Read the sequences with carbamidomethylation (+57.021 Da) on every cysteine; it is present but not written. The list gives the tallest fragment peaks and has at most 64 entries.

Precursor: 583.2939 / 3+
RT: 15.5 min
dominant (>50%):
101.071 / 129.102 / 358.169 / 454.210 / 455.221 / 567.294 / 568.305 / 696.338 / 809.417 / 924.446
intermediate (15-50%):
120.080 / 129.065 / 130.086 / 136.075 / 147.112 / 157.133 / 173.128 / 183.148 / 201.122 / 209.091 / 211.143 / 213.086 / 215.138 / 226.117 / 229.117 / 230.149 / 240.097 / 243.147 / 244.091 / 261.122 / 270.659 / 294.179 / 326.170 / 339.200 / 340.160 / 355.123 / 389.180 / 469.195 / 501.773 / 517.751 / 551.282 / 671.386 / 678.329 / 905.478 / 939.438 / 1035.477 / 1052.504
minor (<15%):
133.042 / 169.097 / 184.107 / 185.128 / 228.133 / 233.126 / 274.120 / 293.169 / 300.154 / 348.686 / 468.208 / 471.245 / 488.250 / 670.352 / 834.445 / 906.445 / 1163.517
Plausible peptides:
#1 NKDPLQQDLELCFK [99%]
Explained intensity: 72%
Cleavages seen: 12 of 13
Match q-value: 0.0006
Source protein: Myosin-2 heavy chain (mhcA, P08799)
Taxon: Dictyostelium discoideum
Precursor neutral mass: 1746.860 Da
Fragment annotation: y1 147.112, y2 294.179, y3 454.210, y4 567.294, y5 696.338, y6 809.417, y7 924.446, y8 1052.504, b2 243.147, b3 358.169, b4 455.221, b5 568.305, b6++ 348.686, b8 939.438, y1-H2O 129.102, y1-NH3 130.086, y5-H2O 678.329, y7-H2O 906.445, y8-NH3 1035.477, y8-H2O++ 517.751, y9-NH3 1163.517, b2-NH3 226.117, b3-H2O 340.160, b5-NH3 551.282, int PL-CO 183.148, int DL-CO 201.122, int PL 211.143, int DP 213.086, int DL 229.117, int QD 244.091, int LC 274.120, int DPL 326.170, int PLQ 339.200, int DLEL 471.245, Q immonium 101.071, F immonium 120.080, C(cam) immonium 133.042

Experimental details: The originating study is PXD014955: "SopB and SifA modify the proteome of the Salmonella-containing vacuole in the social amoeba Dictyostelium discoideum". The study covers Dictyostelium discoideum and Salmonella enterica subsp. enterica serovar Typhimurium str. 14028S. Experimental condition: fraction: gel slice 2. The protease here was trypsin. Spectra were recorded on Q Exactive using HCD fragmentation.